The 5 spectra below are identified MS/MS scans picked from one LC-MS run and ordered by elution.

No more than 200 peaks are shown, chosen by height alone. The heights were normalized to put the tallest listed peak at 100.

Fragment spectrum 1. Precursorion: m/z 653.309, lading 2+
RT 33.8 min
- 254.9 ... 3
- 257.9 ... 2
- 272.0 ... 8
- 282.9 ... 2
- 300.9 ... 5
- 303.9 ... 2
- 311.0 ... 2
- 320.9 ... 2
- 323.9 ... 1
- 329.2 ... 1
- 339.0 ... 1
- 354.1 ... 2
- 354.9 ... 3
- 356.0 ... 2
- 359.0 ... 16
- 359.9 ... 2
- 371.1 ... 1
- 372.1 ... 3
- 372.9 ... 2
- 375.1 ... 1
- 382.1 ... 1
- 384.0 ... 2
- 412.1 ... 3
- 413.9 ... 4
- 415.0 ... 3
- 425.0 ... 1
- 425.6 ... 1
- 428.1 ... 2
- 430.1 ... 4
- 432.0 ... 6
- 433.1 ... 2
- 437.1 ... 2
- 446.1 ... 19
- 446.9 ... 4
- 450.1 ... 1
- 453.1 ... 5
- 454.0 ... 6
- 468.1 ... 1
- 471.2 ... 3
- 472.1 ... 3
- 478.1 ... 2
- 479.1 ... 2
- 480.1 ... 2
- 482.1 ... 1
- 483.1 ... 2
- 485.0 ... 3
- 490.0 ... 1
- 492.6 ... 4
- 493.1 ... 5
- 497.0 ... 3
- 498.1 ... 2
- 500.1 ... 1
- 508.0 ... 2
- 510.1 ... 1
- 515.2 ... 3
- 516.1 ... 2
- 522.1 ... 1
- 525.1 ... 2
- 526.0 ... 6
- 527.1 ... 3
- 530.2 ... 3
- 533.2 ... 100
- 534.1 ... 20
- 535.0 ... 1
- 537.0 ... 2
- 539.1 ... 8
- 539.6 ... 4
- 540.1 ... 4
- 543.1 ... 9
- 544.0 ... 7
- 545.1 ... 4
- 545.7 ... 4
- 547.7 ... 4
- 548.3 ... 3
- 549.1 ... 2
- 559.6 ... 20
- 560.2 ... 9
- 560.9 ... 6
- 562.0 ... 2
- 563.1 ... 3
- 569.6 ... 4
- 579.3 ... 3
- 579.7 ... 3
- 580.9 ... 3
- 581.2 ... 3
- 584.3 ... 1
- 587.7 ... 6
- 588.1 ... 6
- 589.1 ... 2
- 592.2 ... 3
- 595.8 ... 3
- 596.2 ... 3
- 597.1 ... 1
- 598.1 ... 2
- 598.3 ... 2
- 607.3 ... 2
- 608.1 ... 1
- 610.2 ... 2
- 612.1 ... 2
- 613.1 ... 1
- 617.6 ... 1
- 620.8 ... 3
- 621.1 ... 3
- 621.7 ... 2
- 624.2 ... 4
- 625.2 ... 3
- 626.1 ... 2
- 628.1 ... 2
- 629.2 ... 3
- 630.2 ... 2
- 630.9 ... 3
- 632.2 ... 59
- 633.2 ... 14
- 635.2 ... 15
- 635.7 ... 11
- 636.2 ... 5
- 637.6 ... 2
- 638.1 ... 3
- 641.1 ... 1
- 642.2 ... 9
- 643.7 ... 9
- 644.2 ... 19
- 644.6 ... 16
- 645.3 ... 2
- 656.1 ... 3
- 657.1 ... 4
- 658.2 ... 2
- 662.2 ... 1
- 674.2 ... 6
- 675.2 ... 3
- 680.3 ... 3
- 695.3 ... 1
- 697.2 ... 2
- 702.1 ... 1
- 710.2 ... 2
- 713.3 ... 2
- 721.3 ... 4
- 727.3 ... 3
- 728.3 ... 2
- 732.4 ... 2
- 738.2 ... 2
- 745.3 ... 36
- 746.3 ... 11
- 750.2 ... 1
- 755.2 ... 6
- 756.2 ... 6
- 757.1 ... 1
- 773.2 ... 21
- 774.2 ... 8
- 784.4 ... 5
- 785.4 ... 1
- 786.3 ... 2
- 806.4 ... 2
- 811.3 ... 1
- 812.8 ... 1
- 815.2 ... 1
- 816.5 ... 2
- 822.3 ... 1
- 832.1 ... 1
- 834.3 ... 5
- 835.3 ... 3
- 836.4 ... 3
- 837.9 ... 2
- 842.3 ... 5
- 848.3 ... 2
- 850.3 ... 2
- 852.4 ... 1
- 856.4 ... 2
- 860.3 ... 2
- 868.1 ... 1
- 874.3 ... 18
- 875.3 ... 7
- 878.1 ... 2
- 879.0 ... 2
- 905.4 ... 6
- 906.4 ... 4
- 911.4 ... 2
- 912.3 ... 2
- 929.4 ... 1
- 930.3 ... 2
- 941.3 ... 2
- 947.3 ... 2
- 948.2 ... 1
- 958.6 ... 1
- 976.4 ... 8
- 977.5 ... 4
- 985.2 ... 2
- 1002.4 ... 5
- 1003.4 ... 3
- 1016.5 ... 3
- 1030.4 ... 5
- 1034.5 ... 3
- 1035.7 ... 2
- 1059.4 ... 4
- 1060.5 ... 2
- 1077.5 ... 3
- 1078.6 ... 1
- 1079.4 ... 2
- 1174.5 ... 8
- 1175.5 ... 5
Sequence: MN[Deamidated]GQELVSSSPR
Assignment confidence: 0.99
Calculated monoisotopic mass: 1304.6031 Da
Order not shown by the fragments: P11-R12
Fragment matches: [(533.2, "y5"), (632.2, "y6"), (745.3, "y7"), (773.2, "b7"), (534.1, "y5 iso1"), (644.2, "prec-H2O++"), (446.1, "y4"), (874.3, "y8"), (359.0, "y3"), (633.2, "y6 iso1"), (746.3, "y7 iso1"), (543.1, "b5-H2O"), (272.0, "y2"), (1174.5, "y11"), (774.2, "b7 iso1"), (875.3, "y8 iso1"), (432.0, "b4"), (755.2, "b7-H2O"), (674.2, "b6"), (1002.4, "y9"), (1175.5, "y11 iso1"), (842.3, "b8-H2O"), (1059.4, "y10"), (657.1, "b6-NH3"), (675.2, "b6 iso1"), (515.2, "y5-H2O"), (1003.4, "y9 iso1"), (727.3, "y7-H2O"), (1060.5, "y10 iso1"), (658.2, "b6-NH3 iso1"), (860.3, "b8"), (947.3, "b9"), (930.3, "b9-NH3"), (359.9, "y3 iso1"), (433.1, "b4 iso1"), (948.2, "b9 iso1")]

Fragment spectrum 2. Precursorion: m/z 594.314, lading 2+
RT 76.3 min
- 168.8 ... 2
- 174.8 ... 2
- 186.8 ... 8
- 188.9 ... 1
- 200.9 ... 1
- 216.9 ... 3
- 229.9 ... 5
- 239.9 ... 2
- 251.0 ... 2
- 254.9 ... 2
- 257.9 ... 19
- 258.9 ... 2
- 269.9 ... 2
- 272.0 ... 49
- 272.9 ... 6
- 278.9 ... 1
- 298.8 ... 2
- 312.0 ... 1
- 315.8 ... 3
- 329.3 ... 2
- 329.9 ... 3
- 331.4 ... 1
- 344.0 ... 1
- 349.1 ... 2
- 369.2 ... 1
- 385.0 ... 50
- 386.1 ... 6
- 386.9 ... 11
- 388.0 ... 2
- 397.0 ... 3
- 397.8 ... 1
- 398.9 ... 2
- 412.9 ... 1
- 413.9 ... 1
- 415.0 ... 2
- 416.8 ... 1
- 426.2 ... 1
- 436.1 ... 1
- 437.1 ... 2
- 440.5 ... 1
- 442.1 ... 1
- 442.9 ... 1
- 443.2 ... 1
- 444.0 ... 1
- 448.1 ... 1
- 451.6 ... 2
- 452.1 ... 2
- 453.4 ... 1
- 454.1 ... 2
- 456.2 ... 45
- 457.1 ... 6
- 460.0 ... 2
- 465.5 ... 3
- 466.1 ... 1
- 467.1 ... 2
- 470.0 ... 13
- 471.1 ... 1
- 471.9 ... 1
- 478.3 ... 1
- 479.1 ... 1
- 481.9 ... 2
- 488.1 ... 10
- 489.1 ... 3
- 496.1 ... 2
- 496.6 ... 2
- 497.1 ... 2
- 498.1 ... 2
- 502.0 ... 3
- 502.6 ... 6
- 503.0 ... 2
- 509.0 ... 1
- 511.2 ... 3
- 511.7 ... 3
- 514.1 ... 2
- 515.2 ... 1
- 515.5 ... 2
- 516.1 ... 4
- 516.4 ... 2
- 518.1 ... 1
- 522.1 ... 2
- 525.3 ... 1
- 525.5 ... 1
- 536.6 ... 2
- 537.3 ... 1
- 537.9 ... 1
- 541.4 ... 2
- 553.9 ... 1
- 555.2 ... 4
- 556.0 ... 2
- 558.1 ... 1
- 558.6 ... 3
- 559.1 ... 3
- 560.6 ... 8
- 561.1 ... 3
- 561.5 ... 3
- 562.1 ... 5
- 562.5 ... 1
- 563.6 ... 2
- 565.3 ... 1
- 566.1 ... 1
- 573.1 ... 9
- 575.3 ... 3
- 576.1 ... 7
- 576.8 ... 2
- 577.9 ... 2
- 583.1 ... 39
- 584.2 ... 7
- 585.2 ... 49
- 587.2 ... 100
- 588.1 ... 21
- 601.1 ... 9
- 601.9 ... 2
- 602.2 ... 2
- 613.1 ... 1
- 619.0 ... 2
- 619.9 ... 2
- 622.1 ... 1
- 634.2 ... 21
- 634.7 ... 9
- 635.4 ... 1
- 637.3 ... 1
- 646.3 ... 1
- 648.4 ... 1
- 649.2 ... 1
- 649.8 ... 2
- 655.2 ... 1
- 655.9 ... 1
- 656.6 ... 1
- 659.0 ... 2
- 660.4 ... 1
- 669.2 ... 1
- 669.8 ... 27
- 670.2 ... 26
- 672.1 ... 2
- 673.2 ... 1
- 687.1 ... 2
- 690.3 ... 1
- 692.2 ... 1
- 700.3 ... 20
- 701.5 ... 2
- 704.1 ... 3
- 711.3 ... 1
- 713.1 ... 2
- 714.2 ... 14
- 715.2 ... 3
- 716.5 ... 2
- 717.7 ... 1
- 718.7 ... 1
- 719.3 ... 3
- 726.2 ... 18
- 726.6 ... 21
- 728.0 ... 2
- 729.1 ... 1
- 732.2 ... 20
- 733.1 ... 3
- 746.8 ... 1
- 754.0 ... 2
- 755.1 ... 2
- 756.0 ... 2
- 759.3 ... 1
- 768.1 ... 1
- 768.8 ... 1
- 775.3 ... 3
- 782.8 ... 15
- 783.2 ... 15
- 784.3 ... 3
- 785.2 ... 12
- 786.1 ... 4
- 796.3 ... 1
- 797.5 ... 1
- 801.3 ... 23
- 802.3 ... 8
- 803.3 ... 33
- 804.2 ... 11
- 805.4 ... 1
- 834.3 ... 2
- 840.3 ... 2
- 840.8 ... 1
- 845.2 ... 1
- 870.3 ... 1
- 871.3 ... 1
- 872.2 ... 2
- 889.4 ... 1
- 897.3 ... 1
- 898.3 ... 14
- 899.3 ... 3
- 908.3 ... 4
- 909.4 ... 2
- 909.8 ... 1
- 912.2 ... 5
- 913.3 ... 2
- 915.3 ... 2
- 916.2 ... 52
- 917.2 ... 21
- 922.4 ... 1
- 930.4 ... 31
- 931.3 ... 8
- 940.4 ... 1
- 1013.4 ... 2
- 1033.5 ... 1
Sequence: AWETIMALPR
Assignment confidence: 0.99
Calculated monoisotopic mass: 1186.6169 Da
Order not shown by the fragments: A1-W2, P9-R10
Fragment matches: [(587.2, "y5"), (916.2, "b8"), (385.0, "y3"), (272.0, "y2"), (585.2, "prec-H2O++"), (456.2, "y4"), (583.1, "b5-H2O"), (803.3, "b7"), (930.4, "y8"), (801.3, "y7"), (917.2, "b8 iso1"), (588.1, "y5 iso1"), (700.3, "y6"), (732.2, "b6"), (257.9, "b2"), (898.3, "b8-H2O"), (714.2, "b6-H2O"), (470.0, "b4-H2O"), (785.2, "b7-H2O"), (386.9, "b3"), (804.2, "b7 iso1"), (488.1, "b4"), (601.1, "b5"), (931.3, "y8 iso1"), (802.3, "y7 iso1"), (584.2, "b5-H2O iso1"), (457.1, "y4 iso1"), (386.1, "y3 iso1"), (229.9, "a2"), (786.1, "b7-H2O iso1"), (733.1, "b6 iso1"), (715.2, "b6-H2O iso1"), (899.3, "b8-H2O iso1"), (489.1, "b4 iso1"), (388.0, "b3 iso1"), (701.5, "y6 iso1"), (601.9, "b5 iso1"), (471.1, "b4-H2O iso1")]

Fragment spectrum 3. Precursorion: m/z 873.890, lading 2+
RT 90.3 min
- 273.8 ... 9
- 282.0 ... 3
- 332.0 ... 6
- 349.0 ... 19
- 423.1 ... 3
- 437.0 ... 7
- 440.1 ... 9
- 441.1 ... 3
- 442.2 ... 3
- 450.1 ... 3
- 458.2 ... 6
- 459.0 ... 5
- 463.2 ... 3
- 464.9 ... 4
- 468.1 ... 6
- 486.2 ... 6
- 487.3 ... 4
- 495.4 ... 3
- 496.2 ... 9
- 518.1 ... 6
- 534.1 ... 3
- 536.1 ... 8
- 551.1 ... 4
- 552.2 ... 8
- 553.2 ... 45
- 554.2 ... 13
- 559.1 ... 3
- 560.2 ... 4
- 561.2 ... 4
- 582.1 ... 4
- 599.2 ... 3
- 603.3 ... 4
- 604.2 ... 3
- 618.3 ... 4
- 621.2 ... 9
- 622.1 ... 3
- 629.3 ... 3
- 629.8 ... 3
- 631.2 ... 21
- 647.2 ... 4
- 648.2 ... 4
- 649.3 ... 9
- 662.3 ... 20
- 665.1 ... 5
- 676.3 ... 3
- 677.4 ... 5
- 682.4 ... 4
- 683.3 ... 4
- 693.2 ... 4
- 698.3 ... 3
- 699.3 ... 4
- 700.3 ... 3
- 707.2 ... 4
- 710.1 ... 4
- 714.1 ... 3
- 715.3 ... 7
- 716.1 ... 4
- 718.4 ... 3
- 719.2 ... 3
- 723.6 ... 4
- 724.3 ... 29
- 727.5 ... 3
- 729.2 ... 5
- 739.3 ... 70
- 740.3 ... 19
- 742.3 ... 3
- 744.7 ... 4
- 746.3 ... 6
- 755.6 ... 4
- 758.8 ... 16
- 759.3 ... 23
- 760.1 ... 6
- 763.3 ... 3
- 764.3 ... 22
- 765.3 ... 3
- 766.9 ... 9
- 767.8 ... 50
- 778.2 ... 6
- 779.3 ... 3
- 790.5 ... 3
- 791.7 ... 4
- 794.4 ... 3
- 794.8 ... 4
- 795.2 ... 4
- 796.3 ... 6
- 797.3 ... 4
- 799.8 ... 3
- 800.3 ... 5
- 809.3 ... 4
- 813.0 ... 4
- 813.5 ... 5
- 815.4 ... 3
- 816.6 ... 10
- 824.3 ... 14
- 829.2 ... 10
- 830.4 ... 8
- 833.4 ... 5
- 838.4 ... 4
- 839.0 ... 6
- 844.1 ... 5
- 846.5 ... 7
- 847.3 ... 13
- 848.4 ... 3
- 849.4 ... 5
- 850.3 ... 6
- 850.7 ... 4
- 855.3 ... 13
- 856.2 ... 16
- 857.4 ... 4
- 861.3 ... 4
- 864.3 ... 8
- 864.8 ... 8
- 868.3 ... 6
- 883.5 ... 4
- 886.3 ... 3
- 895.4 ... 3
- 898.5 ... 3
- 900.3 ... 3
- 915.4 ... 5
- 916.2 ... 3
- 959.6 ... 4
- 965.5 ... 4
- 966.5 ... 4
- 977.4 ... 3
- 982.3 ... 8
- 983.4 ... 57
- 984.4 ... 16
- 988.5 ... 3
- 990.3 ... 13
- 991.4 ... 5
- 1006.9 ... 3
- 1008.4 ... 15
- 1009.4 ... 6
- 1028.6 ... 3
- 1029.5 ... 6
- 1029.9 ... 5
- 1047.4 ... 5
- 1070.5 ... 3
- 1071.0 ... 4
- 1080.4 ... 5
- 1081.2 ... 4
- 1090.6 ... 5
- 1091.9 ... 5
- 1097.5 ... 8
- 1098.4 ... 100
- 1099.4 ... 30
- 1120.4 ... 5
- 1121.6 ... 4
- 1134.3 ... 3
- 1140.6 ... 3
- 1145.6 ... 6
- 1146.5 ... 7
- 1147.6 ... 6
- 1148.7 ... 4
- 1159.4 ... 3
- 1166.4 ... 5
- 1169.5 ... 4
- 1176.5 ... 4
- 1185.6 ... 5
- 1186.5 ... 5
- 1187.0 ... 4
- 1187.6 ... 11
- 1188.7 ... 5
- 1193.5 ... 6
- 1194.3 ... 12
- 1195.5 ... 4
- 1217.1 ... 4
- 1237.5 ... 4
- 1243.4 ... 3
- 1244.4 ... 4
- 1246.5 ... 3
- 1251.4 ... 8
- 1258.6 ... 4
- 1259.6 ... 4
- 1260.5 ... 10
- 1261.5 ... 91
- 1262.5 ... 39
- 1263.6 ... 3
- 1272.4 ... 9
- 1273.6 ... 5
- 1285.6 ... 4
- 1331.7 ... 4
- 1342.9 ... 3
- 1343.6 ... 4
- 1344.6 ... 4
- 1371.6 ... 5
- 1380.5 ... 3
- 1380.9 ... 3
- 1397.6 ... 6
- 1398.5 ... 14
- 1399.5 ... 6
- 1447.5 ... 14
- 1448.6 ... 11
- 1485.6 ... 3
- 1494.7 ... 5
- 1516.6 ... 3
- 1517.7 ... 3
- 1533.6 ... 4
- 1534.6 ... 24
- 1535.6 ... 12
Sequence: VLSWYDN[Deamidated]EWGFSSR
Assignment confidence: 0.99
Calculated monoisotopic mass: 1745.7686 Da
Order not shown by the fragments: N7-E8, S13-R14
Fragment matches: [(1098.4, "y9"), (1261.5, "y10"), (739.3, "y6"), (983.4, "y8"), (767.8, "y12++"), (553.2, "y5"), (1262.5, "y10 iso1"), (1099.4, "y9 iso1"), (724.3, "y11++"), (1534.6, "y12"), (764.3, "b6"), (631.2, "b5-H2O or y10++"), (349.0, "y3"), (740.3, "y6 iso1"), (984.4, "y8 iso1"), (758.8, "y12-H2O++"), (1008.4, "b8"), (1447.5, "y11"), (1398.5, "b11"), (824.3, "y13++"), (554.2, "y5 iso1"), (990.3, "b8-H2O"), (1535.6, "y12 iso1"), (1448.6, "y11 iso1"), (496.2, "y4"), (649.3, "b5"), (1251.4, "b10"), (864.8, "prec-H2O++"), (1009.4, "b8 iso1"), (850.3, "y7-H2O"), (1399.5, "b11 iso1"), (486.2, "b4"), (746.3, "b6-H2O"), (1080.4, "y9-H2O"), (1244.4, "y10-NH3"), (1081.2, "y9-H2O iso1"), (1380.5, "b11-H2O"), (765.3, "b6 iso1"), (1485.6, "b12")]

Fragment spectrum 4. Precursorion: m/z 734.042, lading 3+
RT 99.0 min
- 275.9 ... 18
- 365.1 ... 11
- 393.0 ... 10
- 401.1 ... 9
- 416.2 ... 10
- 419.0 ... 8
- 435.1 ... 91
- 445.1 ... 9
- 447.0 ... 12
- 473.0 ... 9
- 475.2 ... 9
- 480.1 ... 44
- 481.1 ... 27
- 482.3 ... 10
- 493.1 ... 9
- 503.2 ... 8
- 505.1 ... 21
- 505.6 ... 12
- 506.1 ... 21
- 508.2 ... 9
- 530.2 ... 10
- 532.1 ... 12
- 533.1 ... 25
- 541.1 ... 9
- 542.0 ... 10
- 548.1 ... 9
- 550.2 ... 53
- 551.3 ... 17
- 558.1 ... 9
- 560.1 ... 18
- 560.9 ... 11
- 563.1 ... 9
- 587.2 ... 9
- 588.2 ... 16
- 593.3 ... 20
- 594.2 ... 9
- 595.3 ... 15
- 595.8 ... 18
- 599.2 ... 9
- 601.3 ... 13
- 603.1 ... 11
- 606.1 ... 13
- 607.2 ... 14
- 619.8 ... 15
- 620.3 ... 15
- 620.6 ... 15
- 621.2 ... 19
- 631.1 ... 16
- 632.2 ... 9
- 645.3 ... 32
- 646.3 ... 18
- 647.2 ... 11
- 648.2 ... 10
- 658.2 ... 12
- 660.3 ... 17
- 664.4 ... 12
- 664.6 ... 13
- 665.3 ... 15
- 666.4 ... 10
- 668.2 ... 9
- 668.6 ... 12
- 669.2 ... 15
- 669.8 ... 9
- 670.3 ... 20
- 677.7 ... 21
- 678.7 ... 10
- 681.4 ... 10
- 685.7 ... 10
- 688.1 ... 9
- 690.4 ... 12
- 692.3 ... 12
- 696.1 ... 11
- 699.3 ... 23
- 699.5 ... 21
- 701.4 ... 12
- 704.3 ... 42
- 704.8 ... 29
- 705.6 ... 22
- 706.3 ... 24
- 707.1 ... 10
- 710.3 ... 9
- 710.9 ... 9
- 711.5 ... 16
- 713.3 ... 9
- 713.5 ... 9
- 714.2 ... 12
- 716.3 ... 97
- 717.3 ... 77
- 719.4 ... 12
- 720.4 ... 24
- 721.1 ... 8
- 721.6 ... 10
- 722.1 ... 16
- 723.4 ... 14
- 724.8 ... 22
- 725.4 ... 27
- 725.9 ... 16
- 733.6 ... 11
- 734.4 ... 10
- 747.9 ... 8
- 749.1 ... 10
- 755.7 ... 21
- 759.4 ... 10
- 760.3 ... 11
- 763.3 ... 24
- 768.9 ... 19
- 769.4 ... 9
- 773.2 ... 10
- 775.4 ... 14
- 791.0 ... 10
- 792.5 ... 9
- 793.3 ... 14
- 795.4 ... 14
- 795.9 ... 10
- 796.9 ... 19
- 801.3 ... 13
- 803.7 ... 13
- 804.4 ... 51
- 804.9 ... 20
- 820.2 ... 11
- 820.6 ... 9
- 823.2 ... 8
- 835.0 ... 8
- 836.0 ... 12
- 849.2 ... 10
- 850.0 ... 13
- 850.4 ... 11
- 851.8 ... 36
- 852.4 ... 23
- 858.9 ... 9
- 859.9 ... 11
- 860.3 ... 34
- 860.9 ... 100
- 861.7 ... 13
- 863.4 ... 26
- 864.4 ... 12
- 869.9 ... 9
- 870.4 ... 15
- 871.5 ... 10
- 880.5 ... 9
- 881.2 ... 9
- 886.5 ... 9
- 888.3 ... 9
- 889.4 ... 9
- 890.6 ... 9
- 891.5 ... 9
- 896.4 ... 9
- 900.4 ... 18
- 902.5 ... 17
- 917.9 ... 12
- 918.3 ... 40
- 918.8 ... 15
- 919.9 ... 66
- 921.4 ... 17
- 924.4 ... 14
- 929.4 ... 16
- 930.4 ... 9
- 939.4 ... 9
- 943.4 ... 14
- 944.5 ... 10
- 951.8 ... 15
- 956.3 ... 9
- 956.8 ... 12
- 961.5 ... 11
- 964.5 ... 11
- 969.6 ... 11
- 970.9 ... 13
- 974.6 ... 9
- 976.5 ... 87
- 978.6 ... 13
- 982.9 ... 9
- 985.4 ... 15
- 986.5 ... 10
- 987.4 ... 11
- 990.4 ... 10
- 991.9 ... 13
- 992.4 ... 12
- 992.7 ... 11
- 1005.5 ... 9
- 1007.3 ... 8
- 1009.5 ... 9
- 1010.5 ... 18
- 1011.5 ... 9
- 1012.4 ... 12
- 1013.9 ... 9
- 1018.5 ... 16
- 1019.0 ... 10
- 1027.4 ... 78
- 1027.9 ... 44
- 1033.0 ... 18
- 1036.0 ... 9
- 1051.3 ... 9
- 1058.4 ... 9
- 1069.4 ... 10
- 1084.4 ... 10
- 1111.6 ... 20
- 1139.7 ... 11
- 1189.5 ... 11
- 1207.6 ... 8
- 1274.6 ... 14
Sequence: KGLTIC[Carbamidomethyl]DATSAAFAQALDFAK picked at isotope +1
Assignment confidence: 0.95
Calculated monoisotopic mass: 2198.1042 Da
Order not shown by the fragments: K1-A12, F19-A20
Fragment matches: [(860.9, "b17++"), (1027.4, "b20++"), (480.1, "y4"), (704.3, "b14++"), (918.3, "b18++"), (863.4, "y8"), (593.3, "y5"), (1010.5, "y9"), (664.4, "y6"), (864.4, "y8 iso1"), (1189.5, "b12"), (1011.5, "y9 iso1"), (594.2, "y5 iso1"), (792.5, "y7")]

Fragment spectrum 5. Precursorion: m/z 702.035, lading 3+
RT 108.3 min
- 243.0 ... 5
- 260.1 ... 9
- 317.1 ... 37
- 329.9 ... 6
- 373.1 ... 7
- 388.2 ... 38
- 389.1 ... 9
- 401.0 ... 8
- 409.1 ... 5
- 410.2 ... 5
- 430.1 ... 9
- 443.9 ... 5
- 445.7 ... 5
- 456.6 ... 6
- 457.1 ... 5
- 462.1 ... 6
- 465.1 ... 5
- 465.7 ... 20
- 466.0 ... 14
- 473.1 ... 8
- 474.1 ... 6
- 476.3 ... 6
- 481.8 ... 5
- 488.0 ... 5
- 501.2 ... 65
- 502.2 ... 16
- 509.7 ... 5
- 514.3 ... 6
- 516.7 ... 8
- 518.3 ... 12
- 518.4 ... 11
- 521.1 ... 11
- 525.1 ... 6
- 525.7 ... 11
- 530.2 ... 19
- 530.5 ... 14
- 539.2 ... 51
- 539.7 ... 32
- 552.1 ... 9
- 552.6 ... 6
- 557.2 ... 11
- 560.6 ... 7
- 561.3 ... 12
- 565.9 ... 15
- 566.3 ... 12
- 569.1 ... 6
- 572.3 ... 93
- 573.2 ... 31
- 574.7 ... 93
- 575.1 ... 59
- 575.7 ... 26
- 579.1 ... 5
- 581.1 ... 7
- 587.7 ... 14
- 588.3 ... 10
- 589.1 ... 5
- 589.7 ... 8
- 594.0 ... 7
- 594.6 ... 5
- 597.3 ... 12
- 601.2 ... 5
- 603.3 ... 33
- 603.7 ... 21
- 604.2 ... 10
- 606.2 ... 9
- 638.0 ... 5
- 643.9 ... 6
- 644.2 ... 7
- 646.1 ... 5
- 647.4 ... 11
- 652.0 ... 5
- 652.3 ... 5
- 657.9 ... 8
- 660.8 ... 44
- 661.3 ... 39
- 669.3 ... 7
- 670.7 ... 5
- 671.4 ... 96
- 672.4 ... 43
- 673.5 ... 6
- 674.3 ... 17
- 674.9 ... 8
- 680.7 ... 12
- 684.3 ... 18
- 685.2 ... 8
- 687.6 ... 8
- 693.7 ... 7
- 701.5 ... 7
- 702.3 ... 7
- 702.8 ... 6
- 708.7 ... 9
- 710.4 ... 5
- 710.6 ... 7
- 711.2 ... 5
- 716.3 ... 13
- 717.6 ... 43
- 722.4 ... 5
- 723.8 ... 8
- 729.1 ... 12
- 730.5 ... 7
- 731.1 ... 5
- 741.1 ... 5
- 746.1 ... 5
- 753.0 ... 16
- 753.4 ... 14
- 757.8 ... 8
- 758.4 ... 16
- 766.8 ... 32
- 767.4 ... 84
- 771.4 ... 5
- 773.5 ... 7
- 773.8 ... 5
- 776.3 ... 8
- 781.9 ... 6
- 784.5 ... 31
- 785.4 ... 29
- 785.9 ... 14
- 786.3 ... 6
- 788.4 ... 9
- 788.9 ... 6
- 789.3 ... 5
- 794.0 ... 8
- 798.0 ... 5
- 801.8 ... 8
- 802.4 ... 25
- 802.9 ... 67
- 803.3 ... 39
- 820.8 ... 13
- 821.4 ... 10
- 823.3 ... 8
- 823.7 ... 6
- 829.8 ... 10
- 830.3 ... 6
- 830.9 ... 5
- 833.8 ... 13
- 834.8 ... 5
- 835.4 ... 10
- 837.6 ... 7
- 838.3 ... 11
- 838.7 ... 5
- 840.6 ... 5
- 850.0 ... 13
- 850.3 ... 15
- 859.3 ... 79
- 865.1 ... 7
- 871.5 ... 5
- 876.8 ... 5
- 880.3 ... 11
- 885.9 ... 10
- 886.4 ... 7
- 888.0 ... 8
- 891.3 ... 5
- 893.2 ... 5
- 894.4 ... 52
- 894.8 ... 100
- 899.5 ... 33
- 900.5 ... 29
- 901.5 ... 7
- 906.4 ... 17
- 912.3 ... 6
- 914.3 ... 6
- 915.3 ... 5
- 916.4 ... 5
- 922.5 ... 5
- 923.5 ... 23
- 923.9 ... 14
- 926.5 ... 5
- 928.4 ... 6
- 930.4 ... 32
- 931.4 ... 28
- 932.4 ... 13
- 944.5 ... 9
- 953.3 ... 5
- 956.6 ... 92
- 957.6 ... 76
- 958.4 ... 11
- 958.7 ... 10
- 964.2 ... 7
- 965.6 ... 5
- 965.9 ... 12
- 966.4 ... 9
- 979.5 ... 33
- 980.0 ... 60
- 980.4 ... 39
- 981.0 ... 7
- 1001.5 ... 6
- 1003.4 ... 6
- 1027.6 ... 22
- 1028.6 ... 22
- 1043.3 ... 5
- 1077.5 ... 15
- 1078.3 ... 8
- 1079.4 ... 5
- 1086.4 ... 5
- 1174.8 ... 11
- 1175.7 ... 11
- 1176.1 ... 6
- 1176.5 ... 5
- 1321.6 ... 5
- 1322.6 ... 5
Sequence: SREDIEEAFAGDIVALAGLK
Assignment confidence: 0.99
Calculated monoisotopic mass: 2103.0848 Da
Termini: one end was not made by the enzyme
Order not shown by the fragments: S1-E3, D4-I5
Fragment matches: [(894.8, "b17++"), (671.4, "y7"), (572.3, "y6"), (574.7, "b10++"), (956.6, "y10"), (767.4, "b14++"), (859.3, "b7"), (501.2, "y5"), (539.2, "b9++"), (660.8, "b12++"), (717.6, "b13++"), (672.4, "y7 iso1"), (388.2, "y4"), (317.1, "y3"), (603.3, "b11++"), (899.5, "y9"), (979.5, "b19++"), (930.4, "b8"), (573.2, "y6 iso1"), (784.5, "y8"), (802.4, "b15++"), (1027.6, "y11"), (465.7, "b8++"), (502.2, "y5 iso1"), (1077.5, "b9"), (565.9, "b10-H2O++"), (587.7, "y12++"), (389.1, "y4 iso1"), (260.1, "y2"), (430.1, "b7++"), (1078.3, "b9 iso1"), (373.1, "b3"), (601.2, "b5")]

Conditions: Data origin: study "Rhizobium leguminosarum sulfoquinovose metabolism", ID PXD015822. The sample originates from Rhizobium cf. leguminosarum. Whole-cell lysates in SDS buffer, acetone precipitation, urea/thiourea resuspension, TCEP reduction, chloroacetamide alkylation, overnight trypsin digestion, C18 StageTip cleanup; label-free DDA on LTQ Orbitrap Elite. Sample conditions: material: whole cell lysate; treatment: sulfoquinovose. Peptides were produced with trypsin as the protease. For these measurements the instrument was LTQ Orbitrap Elite and fragmentation was done by CID. MS2 resolution: low (0.5 m/z tolerance).